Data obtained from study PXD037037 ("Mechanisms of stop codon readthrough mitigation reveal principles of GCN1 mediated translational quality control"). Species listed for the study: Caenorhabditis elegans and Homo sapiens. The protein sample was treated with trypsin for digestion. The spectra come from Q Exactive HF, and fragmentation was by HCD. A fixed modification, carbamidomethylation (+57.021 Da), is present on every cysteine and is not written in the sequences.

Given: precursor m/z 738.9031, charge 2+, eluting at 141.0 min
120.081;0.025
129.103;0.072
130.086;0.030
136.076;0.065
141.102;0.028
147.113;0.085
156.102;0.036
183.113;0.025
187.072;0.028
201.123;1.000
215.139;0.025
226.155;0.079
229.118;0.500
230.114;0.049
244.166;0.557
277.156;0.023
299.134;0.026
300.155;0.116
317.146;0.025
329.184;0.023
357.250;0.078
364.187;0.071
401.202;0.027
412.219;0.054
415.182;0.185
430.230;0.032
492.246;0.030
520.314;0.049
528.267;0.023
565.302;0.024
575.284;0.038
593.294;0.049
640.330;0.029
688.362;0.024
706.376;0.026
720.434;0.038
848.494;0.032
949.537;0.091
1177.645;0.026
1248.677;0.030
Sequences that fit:
1. DIADITQSIYIPK, 0.99
Mods: none | Elemental formula: C67H109N15O22 | Calculated monoisotopic mass: 1475.7872 Da | Error: +3.0 ppm
What each peak is: 129.103 is y1-H2O; 130.086 is y1-NH3; 136.076 is immonium Y; 147.113 is y1; 187.072 is int AD; 201.123 is a2; 215.139 is int IT; 226.155 is y2-H2O; 229.118 is b2; 230.114 is int TQ; 244.166 is y2; 277.156 is int IY; 299.134 is int TQS-H2O; 300.155 is b3; 317.146 is int TQS; 329.184 is int QSI; 357.250 is y3; 364.187 is int SIY; 401.202 is int ADIT; 415.182 is b4; 430.230 is int ITQS; 492.246 is int QSIY; 520.314 is y4; 528.267 is b5; 720.434 is y6; 848.494 is y7; 949.537 is y8; 1177.645 is y10; 1248.677 is y11